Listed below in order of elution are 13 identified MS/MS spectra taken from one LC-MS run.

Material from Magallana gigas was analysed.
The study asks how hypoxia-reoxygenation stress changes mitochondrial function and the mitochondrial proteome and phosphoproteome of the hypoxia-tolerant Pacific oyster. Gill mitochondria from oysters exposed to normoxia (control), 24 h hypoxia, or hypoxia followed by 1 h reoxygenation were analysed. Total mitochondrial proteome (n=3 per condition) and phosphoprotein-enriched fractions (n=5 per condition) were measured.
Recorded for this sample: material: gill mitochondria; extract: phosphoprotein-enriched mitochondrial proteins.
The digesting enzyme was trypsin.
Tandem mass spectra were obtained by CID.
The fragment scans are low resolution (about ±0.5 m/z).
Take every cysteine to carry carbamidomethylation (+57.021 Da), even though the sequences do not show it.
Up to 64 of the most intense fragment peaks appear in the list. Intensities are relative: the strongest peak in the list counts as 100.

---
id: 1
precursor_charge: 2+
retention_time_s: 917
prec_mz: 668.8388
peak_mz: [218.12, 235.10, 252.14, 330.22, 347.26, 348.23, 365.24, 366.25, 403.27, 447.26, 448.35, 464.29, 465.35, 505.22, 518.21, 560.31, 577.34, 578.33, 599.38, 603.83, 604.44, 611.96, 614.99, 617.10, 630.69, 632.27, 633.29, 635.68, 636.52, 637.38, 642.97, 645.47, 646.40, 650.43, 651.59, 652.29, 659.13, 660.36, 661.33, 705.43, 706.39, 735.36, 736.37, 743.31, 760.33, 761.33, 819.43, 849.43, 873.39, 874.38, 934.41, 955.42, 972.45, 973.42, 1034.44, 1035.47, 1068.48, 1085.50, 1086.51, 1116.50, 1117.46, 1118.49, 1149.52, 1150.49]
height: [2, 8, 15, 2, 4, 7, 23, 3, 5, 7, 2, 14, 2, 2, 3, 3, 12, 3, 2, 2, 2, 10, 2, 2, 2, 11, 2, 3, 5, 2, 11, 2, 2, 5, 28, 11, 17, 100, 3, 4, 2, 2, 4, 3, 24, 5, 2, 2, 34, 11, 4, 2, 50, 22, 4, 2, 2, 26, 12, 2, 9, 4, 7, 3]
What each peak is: b2-NH3 at 235.10, b2 at 252.14, b3-H2O at 347.26, b3-NH3 at 348.23, b3 at 365.24, b3 13C at 366.25, y3 at 403.27, b4-NH3 at 447.26, b4-NH3 13C at 448.35, b4 at 464.29, b4 13C at 465.35, y4 at 518.21, b5-NH3 at 560.31, b5 at 577.34, b5 13C at 578.33, y10^2 at 611.96, y5 at 632.27, y5 13C at 633.29, b6 at 705.43, b6 13C at 706.39, y6-NH3 at 743.31, y6 at 760.33, y6 13C at 761.33, b7 at 819.43, y7 at 873.39, y7 13C at 874.38, b8 at 934.41, y8-NH3 at 955.42, y8 at 972.45, y8 13C at 973.42, y9 at 1085.50, y9 13C at 1086.51
Candidate: NHIVIQNDNNR
Confidence in the match: secure, 99%

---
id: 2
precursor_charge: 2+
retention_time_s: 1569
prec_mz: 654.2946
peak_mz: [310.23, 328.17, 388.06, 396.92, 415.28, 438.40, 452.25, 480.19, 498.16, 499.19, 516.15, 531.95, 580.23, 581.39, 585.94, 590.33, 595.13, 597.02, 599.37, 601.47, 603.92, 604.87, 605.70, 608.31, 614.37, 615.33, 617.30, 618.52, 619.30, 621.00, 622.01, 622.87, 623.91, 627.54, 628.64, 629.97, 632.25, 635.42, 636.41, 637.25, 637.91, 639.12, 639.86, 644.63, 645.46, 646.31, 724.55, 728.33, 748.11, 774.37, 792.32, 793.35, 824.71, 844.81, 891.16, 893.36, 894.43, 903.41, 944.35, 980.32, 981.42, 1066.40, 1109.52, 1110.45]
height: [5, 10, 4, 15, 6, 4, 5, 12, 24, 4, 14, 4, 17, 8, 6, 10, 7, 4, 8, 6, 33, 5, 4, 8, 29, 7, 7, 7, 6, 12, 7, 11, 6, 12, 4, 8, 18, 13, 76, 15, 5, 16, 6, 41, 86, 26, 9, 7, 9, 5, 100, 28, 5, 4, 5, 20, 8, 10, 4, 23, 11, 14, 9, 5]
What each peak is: b3-H2O at 310.23, b3 at 328.17, y6^2 at 396.92, b4 at 415.28, y3 at 452.25, b5-H2O at 498.16, b5-H2O 13C at 499.19, b5 at 516.15, y4 at 580.23, y4 13C at 581.39, y10^2 at 603.92, prec-H2O^2 at 645.46, b7 at 728.33, y6-H2O at 774.37, y6 at 792.32, y6 13C at 793.35, y7 at 893.36, y7 13C at 894.43, y8 at 980.32, y8 13C at 981.42, y9 at 1109.52, y9 13C at 1110.45
Candidate: TPESTPDQYNR
Confidence in the match: secure, 99%

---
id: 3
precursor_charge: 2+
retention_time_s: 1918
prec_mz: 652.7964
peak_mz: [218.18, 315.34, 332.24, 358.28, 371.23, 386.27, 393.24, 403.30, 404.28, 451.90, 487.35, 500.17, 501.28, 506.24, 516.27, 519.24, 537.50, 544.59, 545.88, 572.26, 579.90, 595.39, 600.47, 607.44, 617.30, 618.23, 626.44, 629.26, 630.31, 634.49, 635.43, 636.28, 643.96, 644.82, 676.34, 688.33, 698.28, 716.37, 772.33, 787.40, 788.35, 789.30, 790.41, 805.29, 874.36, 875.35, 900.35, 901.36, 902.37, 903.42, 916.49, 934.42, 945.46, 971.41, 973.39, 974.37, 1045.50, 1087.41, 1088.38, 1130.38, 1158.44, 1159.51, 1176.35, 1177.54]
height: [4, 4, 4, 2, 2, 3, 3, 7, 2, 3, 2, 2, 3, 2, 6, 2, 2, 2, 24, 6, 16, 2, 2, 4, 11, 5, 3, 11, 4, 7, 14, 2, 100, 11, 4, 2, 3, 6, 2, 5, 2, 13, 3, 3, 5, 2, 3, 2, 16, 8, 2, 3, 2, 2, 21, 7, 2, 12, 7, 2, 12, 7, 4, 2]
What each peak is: y2 at 218.18, y3 at 332.24, b3 at 371.23, b4 at 500.17, y5 at 516.27, y9^2 at 545.88, b10^2 at 579.90, b5 at 629.26, b5 13C at 630.31, prec-H2O^2 at 643.96, y6 at 676.34, b6-NH3 at 772.33, y7-H2O at 787.40, b6 at 789.30, b6 13C at 790.41, y7 at 805.29, a7 at 874.36, b7 at 902.37, b7 13C at 903.42, y8-H2O at 916.49, y8 at 934.42, b8 at 973.39, b8 13C at 974.37, b9 at 1087.41, b9 13C at 1088.38, b10 at 1158.44, b10 13C at 1159.51
Candidate: [+42.0106]-GDREECIANAK
Confidence in the match: secure, 99%

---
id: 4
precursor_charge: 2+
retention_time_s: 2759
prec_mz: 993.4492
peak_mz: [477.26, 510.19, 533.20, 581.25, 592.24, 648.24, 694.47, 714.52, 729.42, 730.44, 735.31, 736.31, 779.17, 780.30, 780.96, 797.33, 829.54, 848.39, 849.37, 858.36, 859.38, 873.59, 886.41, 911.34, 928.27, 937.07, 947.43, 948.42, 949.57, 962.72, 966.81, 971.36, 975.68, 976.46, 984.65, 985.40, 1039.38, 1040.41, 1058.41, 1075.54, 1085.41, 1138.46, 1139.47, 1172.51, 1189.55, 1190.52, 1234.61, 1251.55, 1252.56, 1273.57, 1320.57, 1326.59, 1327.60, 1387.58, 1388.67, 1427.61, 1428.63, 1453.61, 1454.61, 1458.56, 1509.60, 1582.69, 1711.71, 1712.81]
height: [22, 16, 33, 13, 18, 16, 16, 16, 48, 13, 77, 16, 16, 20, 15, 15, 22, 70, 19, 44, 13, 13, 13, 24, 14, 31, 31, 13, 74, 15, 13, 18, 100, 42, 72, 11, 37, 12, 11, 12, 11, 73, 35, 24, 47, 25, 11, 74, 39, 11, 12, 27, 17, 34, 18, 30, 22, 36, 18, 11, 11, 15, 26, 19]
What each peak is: y4 at 533.20, y5 at 648.24, y12^2 at 714.52, y6 at 735.31, y6 13C at 736.31, y13^2 or b7-H2O at 779.17, b7-NH3 at 780.30, b7 at 797.33, y14^2 at 829.54, y7 at 848.39, y7 13C at 849.37, y15^2 at 886.41, b8 at 911.34, y16^2 at 937.07, y8 at 947.43, y8 13C at 948.42, prec-H2O^2 at 984.65, b9 at 1039.38, b9 13C at 1040.41, y9-NH3 at 1058.41, y9 at 1075.54, b10 at 1138.46, b10 13C at 1139.47, y10-NH3 at 1172.51, y10 at 1189.55, y10 13C at 1190.52, b11-NH3 at 1234.61, b11 at 1251.55, b11 13C at 1252.56, b12-H2O at 1320.57, y11 at 1326.59, y11 13C at 1327.60, y12 at 1427.61, y12 13C at 1428.63, b13 at 1453.61, b13 13C at 1454.61, b14 at 1582.69, b15 at 1711.71, b15 13C at 1712.81
Candidate: [+42.0106]-ATNTETHNQVLSDEEQK
Confidence in the match: probable, 90%

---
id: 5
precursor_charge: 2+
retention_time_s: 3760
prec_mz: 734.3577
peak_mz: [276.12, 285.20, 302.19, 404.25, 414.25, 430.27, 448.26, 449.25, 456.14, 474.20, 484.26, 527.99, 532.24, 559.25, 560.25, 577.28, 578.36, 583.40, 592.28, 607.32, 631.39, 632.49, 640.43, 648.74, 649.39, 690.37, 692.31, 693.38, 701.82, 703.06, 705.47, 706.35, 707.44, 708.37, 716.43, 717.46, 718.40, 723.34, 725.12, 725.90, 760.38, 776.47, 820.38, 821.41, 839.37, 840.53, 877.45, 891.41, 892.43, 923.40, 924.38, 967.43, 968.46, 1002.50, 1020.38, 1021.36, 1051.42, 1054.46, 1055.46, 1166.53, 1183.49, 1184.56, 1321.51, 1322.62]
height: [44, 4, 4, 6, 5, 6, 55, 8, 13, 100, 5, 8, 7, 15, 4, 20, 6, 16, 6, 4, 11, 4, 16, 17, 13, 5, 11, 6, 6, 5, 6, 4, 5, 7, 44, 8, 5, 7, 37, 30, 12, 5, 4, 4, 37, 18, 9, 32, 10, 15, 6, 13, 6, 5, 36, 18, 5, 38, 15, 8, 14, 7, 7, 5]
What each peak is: y2-H2O at 276.12, b3 at 285.20, b4 at 414.25, y4-H2O at 430.27, y4 at 448.26, y4 13C at 449.25, y5-H2O or b10^2 at 559.25, y5 at 577.28, y5 13C at 578.36, y10-H2O^2 at 583.40, y10^2 at 592.28, y11^2 at 648.74, y6 at 692.31, y6 13C at 693.38, prec-H2O^2 at 725.12, b7 at 776.47, y7-H2O at 821.41, y7 at 839.37, y7 13C at 840.53, b8 at 891.41, b8 13C at 892.43, y8 at 967.43, y8 13C at 968.46, b9-H2O at 1002.50, b9 at 1020.38, b9 13C at 1021.36, y9 at 1054.46, y9 13C at 1055.46, y10-NH3 at 1166.53, y10 at 1183.49, y10 13C at 1184.56, b12 at 1321.51, b12 13C at 1322.62
Candidate: GNIESKFDEPGFK
Confidence in the match: secure, 99%

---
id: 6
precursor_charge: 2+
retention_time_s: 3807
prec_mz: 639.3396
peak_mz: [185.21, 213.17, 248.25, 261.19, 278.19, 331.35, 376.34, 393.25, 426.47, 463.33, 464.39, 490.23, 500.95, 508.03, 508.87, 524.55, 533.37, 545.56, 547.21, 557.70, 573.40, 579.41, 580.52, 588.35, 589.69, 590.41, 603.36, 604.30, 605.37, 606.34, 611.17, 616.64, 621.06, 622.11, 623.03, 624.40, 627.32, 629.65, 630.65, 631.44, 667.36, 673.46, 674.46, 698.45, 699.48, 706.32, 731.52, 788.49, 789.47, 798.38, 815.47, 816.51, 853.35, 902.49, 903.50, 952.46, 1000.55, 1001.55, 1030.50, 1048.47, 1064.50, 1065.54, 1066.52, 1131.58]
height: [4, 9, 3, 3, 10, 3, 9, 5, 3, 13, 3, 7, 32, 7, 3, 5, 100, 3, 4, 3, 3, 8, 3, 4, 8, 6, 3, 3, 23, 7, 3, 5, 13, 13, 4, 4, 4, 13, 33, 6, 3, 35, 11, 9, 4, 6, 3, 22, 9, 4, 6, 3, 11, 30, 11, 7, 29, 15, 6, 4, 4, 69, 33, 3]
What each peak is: a2 at 185.21, b2 at 213.17, y2 at 248.25, b3 or y3 at 376.34, y4 at 463.33, y4 13C at 464.39, b4 at 490.23, y9^2 at 533.37, b5-NH3 at 588.35, b5 at 605.37, b5 13C at 606.34, prec-H2O^2 at 630.65, y6 at 673.46, y6 13C at 674.46, y7 at 788.49, y7 13C at 789.47, b7-NH3 at 798.38, b7 at 815.47, b7 13C at 816.51, y8 or b8 at 902.49, b9 at 1030.50, y9-NH3 at 1048.47, y9 at 1065.54, y9 13C at 1066.52, b10 at 1131.58
Candidate: VIYNDPLSQTK
Confidence in the match: secure, 99%

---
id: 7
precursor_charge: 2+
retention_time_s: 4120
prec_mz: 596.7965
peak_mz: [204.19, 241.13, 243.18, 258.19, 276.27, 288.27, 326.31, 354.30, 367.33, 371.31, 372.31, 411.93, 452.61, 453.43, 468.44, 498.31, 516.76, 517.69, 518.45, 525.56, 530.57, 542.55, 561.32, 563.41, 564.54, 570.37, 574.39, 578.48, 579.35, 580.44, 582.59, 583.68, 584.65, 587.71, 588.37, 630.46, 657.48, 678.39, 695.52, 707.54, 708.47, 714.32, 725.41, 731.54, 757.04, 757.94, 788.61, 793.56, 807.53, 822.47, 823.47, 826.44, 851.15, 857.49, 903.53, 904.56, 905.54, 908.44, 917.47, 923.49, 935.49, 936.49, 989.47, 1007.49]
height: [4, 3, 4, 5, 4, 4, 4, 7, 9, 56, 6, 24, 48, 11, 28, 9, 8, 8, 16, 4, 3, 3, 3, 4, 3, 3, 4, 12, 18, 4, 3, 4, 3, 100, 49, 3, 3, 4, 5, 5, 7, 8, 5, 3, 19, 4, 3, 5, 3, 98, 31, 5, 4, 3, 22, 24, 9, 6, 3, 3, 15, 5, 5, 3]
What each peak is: y2 at 204.19, b2 at 258.19, y3 at 367.33, b3 at 371.31, b3 13C at 372.31, y7^2 at 411.93, b4 or y8^2 at 468.44, y4 at 498.31, b5-H2O at 578.48, b5-NH3 at 579.35, prec-H2O^2 at 587.71, b6-NH3 at 678.39, b6 at 695.52, y6-NH3 at 708.47, y6 at 725.41, y7 at 822.47, y7 13C at 823.47, b7 at 826.44, y8 at 935.49, y8 13C at 936.49, b8 at 989.47
Candidate: CPLPQVMYGK
Confidence in the match: secure, 99%

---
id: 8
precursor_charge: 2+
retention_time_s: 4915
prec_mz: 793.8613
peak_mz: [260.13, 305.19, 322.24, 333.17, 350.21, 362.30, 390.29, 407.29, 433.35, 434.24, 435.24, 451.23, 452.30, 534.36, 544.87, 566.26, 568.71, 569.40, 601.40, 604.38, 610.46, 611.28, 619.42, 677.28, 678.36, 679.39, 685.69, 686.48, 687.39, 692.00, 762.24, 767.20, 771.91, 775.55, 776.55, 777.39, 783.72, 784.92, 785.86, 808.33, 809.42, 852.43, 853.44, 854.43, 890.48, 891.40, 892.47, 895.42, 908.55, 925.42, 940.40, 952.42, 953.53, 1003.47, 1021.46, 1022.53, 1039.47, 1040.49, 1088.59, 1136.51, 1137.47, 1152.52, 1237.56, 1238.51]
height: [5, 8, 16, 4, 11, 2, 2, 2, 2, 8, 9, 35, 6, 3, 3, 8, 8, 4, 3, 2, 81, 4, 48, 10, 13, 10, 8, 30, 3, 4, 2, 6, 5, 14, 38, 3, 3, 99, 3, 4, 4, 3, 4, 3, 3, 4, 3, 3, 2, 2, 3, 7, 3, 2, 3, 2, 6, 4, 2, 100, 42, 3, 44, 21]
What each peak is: a2 at 322.24, b2 at 350.21, y4 at 435.24, b3 at 451.23, b3 13C at 452.30, y5 at 566.26, y12-H2O^2 at 610.46, y12^2 at 619.42, y6 at 679.39, prec-H2O^2 at 784.92, y7 at 808.33, y8 at 895.42, y9 at 952.42, y9 13C at 953.53, b9-H2O at 1003.47, y10 at 1039.47, y10 13C at 1040.49, y11 at 1136.51, y11 13C at 1137.47, b10 at 1152.52, y12 at 1237.56, y12 13C at 1238.51
Candidate: WYTPSGSEIMSSNK
Confidence in the match: secure, 99%

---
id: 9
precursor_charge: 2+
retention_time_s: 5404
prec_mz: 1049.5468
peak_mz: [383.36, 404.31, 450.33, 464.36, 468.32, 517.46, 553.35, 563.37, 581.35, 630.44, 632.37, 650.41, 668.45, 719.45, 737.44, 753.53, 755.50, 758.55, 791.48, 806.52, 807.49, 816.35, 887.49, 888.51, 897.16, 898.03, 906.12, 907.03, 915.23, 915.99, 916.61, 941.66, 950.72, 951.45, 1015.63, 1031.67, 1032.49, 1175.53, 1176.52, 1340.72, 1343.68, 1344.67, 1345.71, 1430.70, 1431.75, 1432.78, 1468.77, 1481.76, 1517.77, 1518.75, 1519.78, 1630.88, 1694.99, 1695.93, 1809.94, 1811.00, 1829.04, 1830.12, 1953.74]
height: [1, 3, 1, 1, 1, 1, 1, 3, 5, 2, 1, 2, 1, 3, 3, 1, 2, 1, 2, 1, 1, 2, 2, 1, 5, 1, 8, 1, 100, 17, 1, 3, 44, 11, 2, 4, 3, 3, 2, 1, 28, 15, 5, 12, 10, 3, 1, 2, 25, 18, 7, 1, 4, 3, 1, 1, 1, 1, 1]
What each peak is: y4 at 404.31, b5-H2O at 450.33, b5 at 468.32, b6-H2O at 563.37, b6 at 581.35, y6 at 630.44, b7-H2O at 650.41, b7 at 668.45, b8-H2O at 737.44, b8 at 755.50, y8 at 887.49, y8 13C at 888.51, y17-H2O^2 at 906.12, y17^2 at 915.23, y18-H2O^2 at 941.66, y18^2 at 950.72, y10 at 1175.53, y10 13C at 1176.52, y12 at 1343.68, y12 13C at 1344.67, y13 at 1430.70, y13 13C at 1431.75, b14 at 1468.77, y14 at 1517.77, y14 13C at 1518.75, b16 at 1694.99, b16 13C at 1695.93, b17 at 1809.94
Candidate: VVAPTISSPACQEQLIDAAK
Confidence in the match: secure, 99%

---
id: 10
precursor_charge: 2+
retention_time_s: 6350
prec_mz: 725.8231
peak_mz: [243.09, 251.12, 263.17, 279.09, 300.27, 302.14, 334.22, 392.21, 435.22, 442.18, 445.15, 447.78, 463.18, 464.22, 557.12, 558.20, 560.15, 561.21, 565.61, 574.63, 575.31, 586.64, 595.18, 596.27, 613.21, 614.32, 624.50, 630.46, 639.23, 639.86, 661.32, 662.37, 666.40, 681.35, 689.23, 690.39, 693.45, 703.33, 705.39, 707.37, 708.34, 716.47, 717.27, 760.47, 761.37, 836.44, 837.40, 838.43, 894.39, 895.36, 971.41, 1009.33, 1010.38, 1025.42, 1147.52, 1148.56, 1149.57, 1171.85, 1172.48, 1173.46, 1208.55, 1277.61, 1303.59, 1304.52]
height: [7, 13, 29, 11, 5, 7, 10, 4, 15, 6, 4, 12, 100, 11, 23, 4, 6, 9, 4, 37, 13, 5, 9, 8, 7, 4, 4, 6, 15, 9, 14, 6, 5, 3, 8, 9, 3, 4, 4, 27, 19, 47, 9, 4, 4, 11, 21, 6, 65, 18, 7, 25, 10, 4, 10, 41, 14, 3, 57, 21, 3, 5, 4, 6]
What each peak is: a2 at 251.12, b2 at 279.09, y3-NH3 at 392.21, b3 at 442.18, y8^2 at 447.78, y4-NH3 at 463.18, y4-NH3 13C at 464.22, b4 at 557.12, b4 13C at 558.20, y10^2 at 586.64, y5 at 595.18, y6 at 666.40, prec-H2O^2 at 716.47, y8 at 894.39, y8 13C at 895.36, b8 at 971.41, y9 at 1009.33, y9 13C at 1010.38, y10 at 1172.48, y10 13C at 1173.46, y11 at 1303.59, b11 at 1304.52
Candidate: FMYDPMADAYVK
Confidence in the match: secure, 99%

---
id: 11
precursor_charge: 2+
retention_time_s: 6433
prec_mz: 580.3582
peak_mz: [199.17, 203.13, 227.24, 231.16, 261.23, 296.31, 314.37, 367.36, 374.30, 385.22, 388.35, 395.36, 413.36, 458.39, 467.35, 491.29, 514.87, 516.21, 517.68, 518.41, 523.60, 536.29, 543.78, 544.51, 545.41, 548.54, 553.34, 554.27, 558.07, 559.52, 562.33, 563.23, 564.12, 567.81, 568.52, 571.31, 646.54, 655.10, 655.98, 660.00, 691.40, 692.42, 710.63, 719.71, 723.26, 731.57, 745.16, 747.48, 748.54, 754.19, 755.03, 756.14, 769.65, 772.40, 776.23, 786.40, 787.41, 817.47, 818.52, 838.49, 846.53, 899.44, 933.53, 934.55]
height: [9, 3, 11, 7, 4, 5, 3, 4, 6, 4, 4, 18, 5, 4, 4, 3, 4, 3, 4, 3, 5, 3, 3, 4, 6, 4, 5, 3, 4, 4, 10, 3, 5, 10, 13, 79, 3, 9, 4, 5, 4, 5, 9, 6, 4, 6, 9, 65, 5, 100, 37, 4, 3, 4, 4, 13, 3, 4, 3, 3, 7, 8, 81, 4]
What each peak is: a2 at 199.17, b2 at 227.24, b3-H2O at 296.31, b3 at 314.37, a4 at 385.22, b4-H2O at 395.36, b4 at 413.36, y4-H2O at 518.41, y4 at 536.29, prec-H2O^2 at 571.31, y6 at 747.48, y6 13C at 748.54, y7 at 846.53, y8 at 933.53, y8 13C at 934.55
Candidate: LLSVPNILYK
Confidence in the match: probable, 95%

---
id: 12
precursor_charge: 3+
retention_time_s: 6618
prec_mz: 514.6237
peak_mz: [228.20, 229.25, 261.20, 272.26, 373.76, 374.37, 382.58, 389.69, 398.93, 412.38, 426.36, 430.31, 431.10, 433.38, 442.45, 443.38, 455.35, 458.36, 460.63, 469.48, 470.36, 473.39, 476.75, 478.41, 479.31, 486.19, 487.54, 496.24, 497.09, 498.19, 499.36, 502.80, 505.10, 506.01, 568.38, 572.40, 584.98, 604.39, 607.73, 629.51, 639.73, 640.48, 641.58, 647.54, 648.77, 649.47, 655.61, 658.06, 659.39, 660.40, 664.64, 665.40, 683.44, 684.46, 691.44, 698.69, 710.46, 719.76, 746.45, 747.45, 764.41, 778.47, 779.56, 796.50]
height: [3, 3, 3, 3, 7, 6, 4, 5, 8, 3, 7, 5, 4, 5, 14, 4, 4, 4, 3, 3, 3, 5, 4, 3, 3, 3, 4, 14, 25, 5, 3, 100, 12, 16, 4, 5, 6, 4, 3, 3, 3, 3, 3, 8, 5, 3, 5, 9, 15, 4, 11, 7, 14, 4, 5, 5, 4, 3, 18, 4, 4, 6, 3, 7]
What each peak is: b2 at 228.20, b8^2 at 442.45, b4 at 455.35, y4 at 458.36, b5 at 568.38, y5 at 572.40, y12^2 at 658.06, y6 at 659.39, y6 13C at 660.40, b6 at 683.44, b6 13C at 684.46, y7 at 746.45, y7 13C at 747.45, b7 at 796.50
Candidate: NLQVLDISSNPLTK
Confidence in the match: secure, 99%

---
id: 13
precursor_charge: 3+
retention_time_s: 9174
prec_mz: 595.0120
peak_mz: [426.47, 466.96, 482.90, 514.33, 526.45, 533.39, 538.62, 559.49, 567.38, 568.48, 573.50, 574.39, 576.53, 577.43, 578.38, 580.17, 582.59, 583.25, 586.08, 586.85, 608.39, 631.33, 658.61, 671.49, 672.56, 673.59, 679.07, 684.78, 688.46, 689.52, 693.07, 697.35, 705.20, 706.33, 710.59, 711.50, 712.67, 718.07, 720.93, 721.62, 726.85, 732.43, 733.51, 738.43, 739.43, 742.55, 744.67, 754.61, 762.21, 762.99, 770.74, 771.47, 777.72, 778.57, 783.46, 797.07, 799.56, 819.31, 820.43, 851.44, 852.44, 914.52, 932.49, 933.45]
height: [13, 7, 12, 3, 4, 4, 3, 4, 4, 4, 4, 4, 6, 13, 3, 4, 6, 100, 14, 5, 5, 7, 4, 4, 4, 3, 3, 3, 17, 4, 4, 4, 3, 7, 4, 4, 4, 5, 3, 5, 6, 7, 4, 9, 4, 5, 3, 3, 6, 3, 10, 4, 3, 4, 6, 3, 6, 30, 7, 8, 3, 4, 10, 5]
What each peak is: b8^2 at 426.47, b9^2 at 482.90, y5 at 631.33, y6 at 732.43, y6 13C at 733.51, b7 at 738.43, b7 13C at 739.43, y7 or b15^2 at 819.31, b8 at 851.44, b8 13C at 852.44, y8 at 932.49, y8 13C at 933.45
Candidate: DIKPGNLLLSTEEILK
Confidence in the match: secure, 99%